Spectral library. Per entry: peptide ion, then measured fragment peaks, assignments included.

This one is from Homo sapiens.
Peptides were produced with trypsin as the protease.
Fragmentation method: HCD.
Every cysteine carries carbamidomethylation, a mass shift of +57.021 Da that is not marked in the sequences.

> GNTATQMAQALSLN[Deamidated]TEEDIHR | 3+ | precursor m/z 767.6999
> 120.081;1.000
> 136.076;0.750
> 1214.560;0.744 y10
> 199.144;0.583
> 155.082;0.573
> 171.149;0.535
> 1015.469;0.508
> 1014.450;0.487 y8
> 110.072;0.472 imm. H
> 175.119;0.467 y1
> 185.127;0.437
> 159.092;0.431
> 255.109;0.425 b3-18
> 127.087;0.400
> 172.072;0.363 b2
> 201.123;0.316
> 1127.521;0.305 y9
> 600.252;0.298
> 799.383;0.288 y14^2
> 295.144;0.277
> 197.129;0.270
> 1398.668;0.266 y12
> 171.113;0.263
> 326.145;0.234 b4-18
> 129.102;0.210
> 143.118;0.210
> 169.133;0.205
> 101.071;0.161 imm. Q
> 254.155;0.154
> 669.331;0.151 y5
> 899.409;0.149 y7
> 200.103;0.149
> 663.329;0.147
> 173.092;0.145
> 173.129;0.145
> 1201.590;0.143
> 267.150;0.142
> 865.418;0.141
> 630.417;0.140
> 883.425;0.137
> 215.139;0.137
> 137.116;0.136
> 929.434;0.135
> 1327.630;0.132 y11
> 130.086;0.132
> 699.322;0.132
> 147.112;0.131
> 273.119;0.129 b3
> 745.374;0.127
> 770.353;0.126
> 207.113;0.125
> 908.447;0.124
> 157.133;0.122
> 980.467;0.121
> 102.056;0.121 imm. E
> 1213.553;0.119
> 609.338;0.119
> 237.123;0.119
> 1038.525;0.118
> 888.396;0.117
> 284.197;0.117
> 167.128;0.116
> 1099.568;0.115
> 230.115;0.115
Match probability: 0.99

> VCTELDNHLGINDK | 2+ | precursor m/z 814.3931
> 744.453;1.000
> 1138.551;0.653
> 661.329;0.572
> 129.103;0.511 y1-18
> 260.107;0.418 b2
> 175.120;0.377
> 546.293;0.348 y5
> 147.113;0.343 y1
> 130.087;0.322 y1-17
> 117.103;0.320
> 262.086;0.317
> 764.865;0.313 y13^2
> 1368.679;0.311 y12
> 376.185;0.306 y3
> 1067.493;0.294
> 243.133;0.292
> 110.072;0.279 imm. H
> 765.340;0.264
> 136.076;0.242
> 659.379;0.241 y6
> 760.394;0.234
> 697.828;0.220
> 910.465;0.220 y8
> 1025.501;0.213 y9
> 805.394;0.206 prec-18^2
> 920.428;0.204
> 1369.658;0.199
> 446.172;0.193
> 262.142;0.190 y2
> 616.342;0.187
> 587.277;0.184
> 1098.558;0.178
> 120.082;0.175
> 1338.646;0.168
> 260.198;0.161
> 684.844;0.158 y12^2
> 959.487;0.155
> 242.151;0.154
> 547.288;0.154
> 244.094;0.153
> 805.878;0.100 prec-17^2
> 270.146;0.099
> 185.093;0.099
> 656.326;0.099
> 232.113;0.096 a2
> 907.436;0.096
> 688.325;0.093
> 215.139;0.093
> 243.081;0.092
> 485.264;0.090
> 1287.707;0.090
> 1140.531;0.089
> 806.870;0.089
> 1082.500;0.087 b9
> 102.056;0.086 imm. E
> 646.341;0.085
> 954.391;0.084
> 1370.693;0.081
> 1267.627;0.080 y11
> 1237.597;0.079
> 173.130;0.078
> 231.099;0.078
> 859.449;0.078
> 1439.687;0.077
Match probability: 0.99

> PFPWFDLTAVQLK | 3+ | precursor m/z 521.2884
> 659.412;1.000 y6
> 558.364;0.796 y5
> 546.237;0.781 internal PWFD
> 790.360;0.502 b6
> 487.326;0.496 y4
> 217.135;0.449 a2
> 284.140;0.429 internal PW
> 245.130;0.304 b2
> 120.082;0.279 imm. F
> 256.146;0.274 internal PW-28
> 528.265;0.204 b4
> 388.257;0.198 y3
> 263.104;0.193 internal FD
> 260.198;0.190 y2
> 299.173;0.179 internal AVQ
> 772.496;0.165 y7
> 324.172;0.160 b3-18
> 431.210;0.156 internal FPW
> 371.230;0.146 y3-17
> 232.113;0.137
> 887.525;0.131 y8
> 675.332;0.126 b5
> 228.135;0.120 internal VQ
> 370.247;0.116 y3-18
> 500.271;0.115 a4
> 173.093;0.110 internal TA
> 1016.580;0.103 y9-18
> 400.221;0.100 internal TAVQ
> 145.098;0.084 internal TA-28
> 201.124;0.083 internal DL-28
> 650.361;0.083 y11-18^2
> 342.183;0.081 b3
> 903.443;0.078 b7
> 172.109;0.073
> 147.114;0.070 y1
> 125.072;0.069
> 647.336;0.069 a5
> 869.514;0.067 y8-18
> 693.307;0.063
> 330.209;0.063 y6^2
> 159.092;0.061 imm. W
> 315.660;0.059
> 272.162;0.059 internal TAV
> 129.103;0.058 y1-18
> 130.066;0.056
> 244.113;0.054
> 513.306;0.052
> 449.182;0.051 internal WFD
> 433.909;0.049
> 171.114;0.048 internal AV
> 403.215;0.044
> 986.480;0.041 b8-18
> 754.487;0.039 y7-18
> 875.447;0.038 a7
> 301.061;0.038
> 631.326;0.037
> 229.119;0.035 internal DL
> 412.257;0.034 internal AVQL
> 143.119;0.033 internal AV-28
> 187.145;0.033
> 130.087;0.032 y1-17
> 744.352;0.032
> 312.156;0.031
> 742.362;0.031
Match probability: 0.99

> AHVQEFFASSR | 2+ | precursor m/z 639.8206
> 209.105;1.000 b2
> 143.083;0.471
> 810.406;0.444
> 1070.543;0.426 y9
> 971.462;0.387 y8
> 966.495;0.271
> 714.363;0.259 y6
> 191.086;0.246
> 308.174;0.245 b3
> 723.373;0.244
> 503.290;0.215
> 110.072;0.203 imm. H
> 192.078;0.195
> 372.189;0.187
> 219.081;0.181
> 828.411;0.176
> 843.403;0.174 y7
> 696.358;0.168 y6-18
> 972.480;0.093
> 290.164;0.093 b3-18
> 200.104;0.091
> 166.062;0.090
> 373.176;0.087
> 157.135;0.080
> 827.411;0.079
> 533.298;0.076
> 909.475;0.076
> 129.103;0.073
> 185.130;0.073
> 954.444;0.072 y8-17
> 181.110;0.070 a2
> 262.142;0.069
> 953.449;0.068 y8-18
> 829.402;0.067
> 136.077;0.066
> 1077.548;0.065
> 308.125;0.062
> 390.204;0.059
> 136.087;0.058
> 147.114;0.057
> 175.121;0.056 y1
> 354.181;0.054
> 143.092;0.051
> 329.267;0.046
> 376.791;0.045
> 567.289;0.045 y5
> 130.087;0.044
> 223.111;0.044
> 143.073;0.044
> 534.293;0.044
> 120.081;0.041 imm. F
> 197.131;0.039
> 325.204;0.038
> 297.753;0.038
> 193.200;0.035
> 220.769;0.035
> 183.077;0.034
Match probability: 0.99